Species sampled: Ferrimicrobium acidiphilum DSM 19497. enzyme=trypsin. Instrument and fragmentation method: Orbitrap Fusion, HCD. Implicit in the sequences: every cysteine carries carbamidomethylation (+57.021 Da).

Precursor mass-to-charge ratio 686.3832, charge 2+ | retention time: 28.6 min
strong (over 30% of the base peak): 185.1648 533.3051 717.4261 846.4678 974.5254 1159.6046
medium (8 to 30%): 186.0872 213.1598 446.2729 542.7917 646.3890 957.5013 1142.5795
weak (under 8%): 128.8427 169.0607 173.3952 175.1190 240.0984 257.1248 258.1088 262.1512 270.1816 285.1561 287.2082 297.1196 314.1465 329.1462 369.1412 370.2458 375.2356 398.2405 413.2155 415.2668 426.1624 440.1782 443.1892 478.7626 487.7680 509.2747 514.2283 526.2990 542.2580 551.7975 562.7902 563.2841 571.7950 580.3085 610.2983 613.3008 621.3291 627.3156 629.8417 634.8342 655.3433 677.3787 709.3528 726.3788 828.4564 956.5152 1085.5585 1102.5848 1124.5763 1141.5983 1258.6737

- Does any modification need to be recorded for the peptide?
  No modification to report.

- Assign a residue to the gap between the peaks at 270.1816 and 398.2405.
  The peaks are 128.0589 apart, matching glutamine (Q) with residue mass 128.0586.

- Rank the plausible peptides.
  IVGQQEAISALSR
Est. probability: 99%

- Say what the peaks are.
  y1 +R at 175.1190, y2 +S at 262.1512, y3 +L at 375.2356, y4 +A at 446.2729, y5 +S at 533.3051, y6 +I at 646.3890, y7 +A at 717.4261, y8 +E at 846.4678, y9 +Q at 974.5254, y9++ at 487.7680, y10 +Q at 1102.5848, y10++ at 551.7975, y11 +G at 1159.6046, y11++ at 580.3085, y12 +V at 1258.6737, y12++ at 629.8417, b2 +IV at 213.1598, b3 +G at 270.1816, b4 +Q at 398.2405, b5 +Q at 526.2990, b6 +E at 655.3433, b7 +A at 726.3788, y8-H2O at 828.4564, y9-H2O at 956.5152, y9-NH3 at 957.5013, y9-H2O++ at 478.7626, y10-NH3 at 1085.5585, y10-H2O++ at 542.7917, y11-H2O at 1141.5983, y11-NH3 at 1142.5795, y11-NH3++ at 571.7950, y12-NH3++ at 621.3291, b5-NH3 at 509.2747, b7-NH3 at 709.3528, a2 at 185.1648, a4 at 370.2458, precursor-H2O++ at 677.3787, int GQ at 186.0872, int QE-H2O at 240.0984, int QQ at 257.1248, int QE at 258.1088, int VGQ at 285.1561, int GQQ at 314.1465, int QEA at 329.1462, int VGQQ at 413.2155, int GQQE at 443.1892

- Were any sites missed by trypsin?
  No missed sites.

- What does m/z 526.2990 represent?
  Ion b5 is the peak at m/z 526.2990: the first 5 residues (IVGQQ), charge 1+.

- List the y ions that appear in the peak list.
  y1, y2, y3, y4, y5, y6, y7, y8, y9, y10, y11 and y12.